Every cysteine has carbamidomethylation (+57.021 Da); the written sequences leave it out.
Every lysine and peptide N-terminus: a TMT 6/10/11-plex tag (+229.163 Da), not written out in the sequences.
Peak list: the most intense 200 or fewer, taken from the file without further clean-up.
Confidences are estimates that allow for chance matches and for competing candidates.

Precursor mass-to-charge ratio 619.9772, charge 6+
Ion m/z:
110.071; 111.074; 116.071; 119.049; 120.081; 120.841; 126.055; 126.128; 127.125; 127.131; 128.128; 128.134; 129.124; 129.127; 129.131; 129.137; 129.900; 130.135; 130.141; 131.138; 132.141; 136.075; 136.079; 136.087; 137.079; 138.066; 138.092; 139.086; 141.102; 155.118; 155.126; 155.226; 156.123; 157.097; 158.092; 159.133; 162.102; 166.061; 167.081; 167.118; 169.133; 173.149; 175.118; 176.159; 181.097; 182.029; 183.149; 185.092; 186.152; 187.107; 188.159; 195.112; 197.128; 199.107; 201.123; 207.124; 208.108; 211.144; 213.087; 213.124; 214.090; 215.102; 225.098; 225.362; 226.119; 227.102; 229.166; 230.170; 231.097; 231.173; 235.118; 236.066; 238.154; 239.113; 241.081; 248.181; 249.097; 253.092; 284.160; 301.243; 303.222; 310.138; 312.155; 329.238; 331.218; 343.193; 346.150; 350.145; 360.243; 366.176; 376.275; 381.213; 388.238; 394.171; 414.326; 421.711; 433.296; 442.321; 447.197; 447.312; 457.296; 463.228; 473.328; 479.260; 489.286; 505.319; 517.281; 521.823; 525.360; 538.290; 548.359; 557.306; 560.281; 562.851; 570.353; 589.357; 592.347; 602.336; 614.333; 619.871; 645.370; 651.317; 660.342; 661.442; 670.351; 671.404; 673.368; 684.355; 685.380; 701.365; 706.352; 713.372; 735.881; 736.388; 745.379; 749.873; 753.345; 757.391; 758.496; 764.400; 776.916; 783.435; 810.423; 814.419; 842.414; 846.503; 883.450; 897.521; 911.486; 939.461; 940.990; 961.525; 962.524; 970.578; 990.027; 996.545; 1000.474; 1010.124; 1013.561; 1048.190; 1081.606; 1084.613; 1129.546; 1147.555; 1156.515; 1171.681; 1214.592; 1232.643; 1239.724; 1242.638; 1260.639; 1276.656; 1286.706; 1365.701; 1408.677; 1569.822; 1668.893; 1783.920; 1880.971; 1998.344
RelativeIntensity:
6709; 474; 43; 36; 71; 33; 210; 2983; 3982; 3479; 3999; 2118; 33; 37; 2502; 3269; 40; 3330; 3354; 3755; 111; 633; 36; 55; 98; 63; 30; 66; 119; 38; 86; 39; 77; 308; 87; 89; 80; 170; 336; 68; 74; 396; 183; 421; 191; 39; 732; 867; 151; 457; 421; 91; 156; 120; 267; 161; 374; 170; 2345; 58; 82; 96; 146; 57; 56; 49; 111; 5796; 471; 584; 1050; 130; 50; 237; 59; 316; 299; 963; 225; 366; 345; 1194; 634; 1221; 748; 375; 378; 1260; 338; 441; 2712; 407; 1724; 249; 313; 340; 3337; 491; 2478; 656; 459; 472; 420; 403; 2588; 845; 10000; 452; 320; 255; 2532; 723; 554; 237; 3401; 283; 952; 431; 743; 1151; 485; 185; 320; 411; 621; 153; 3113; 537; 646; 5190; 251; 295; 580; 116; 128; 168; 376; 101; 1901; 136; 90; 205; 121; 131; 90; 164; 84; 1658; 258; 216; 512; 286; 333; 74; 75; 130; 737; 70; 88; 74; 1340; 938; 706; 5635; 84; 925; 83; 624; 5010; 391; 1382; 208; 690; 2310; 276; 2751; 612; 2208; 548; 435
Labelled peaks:
376.275 y1
433.296 y2
570.353 y3
685.380 y4
343.193 y4^2
521.823 y5^2
1171.681 y6
1286.706 y7
331.218 b1
388.238 b2
517.281 b3
614.333 b4
701.365 b5
1147.555 b9
1260.639 b10
735.881 y9-H3PO4^2
1569.822 y10-H3PO4
1668.893 y11-H3PO4
1783.920 y12-H3PO4
1880.971 y13-H3PO4
940.990 y13-H3PO4^2
1129.546 b9-H2O
1242.638 b10-H2O
303.222 a1
360.243 a2
489.286 a3
673.368 a5
1232.643 a10
157.097 int(PS-CO)
167.081 int(PS-H2O)
167.118 int(PP-CO)
185.092 int(PS)
187.107 int(DV-CO)
195.112 int(PP)
199.107 int(EP-CO)
207.124 int(PH-CO)
213.087 int(PD)
215.102 int(DV)
225.098 int(HD-CO)
227.102 int(EP)
235.118 int(PH)
253.092 int(HD)
310.138 int(PPD)
312.155 int(PDV)
350.145 int(PHD)
366.176 int(HDI)
447.197 int(PPHD)
463.228 int(PHDI)
479.260 int(HDIL)
560.281 int(PPHDI)
602.336 int(DEK)
713.372 int(PHDILH)
110.071 H immonium
230.170 whole tag
126.128 reporter ion
127.125 reporter ion
127.131 reporter ion
128.128 reporter ion
128.134 reporter ion
129.124 reporter ion
129.127 reporter ion
129.131 reporter ion
129.137 reporter ion
130.135 reporter ion
130.141 reporter ion
131.138 reporter ion
111.074 H immonium iso1
132.141 reporter ion iso1
214.090 int(PD) iso1
231.173 whole tag iso1
736.388 y9-H3PO4^2 iso1
Candidate sequences:
#1 TGEPSPPHDILHEPPDVVS[+79.9663]DDEKDHGK (almost certain, 99%)
Modified residues: phosphorylation on S19; Molecular formula: C150[13C]12H252N38[15N]3O56P; Theoretical neutral mass: 3713.8183 Da; Explained intensity: 73%; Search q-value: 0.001; Source protein: RalA-binding protein 1 (RALBP1, Q15311); Protein positions: 44-70; Taxon: Homo sapiens

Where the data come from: Sample: Homo sapiens. Recorded for this sample: strain: hiPSC-derived retinal pigment epithelium (from IMR-90 fibroblast iPSCs); material: cells. Protease for the digest: trypsin. Data were collected on Q Exactive. Fragment m/z values are singly charged equivalents where a charge could be assigned, and as recorded otherwise.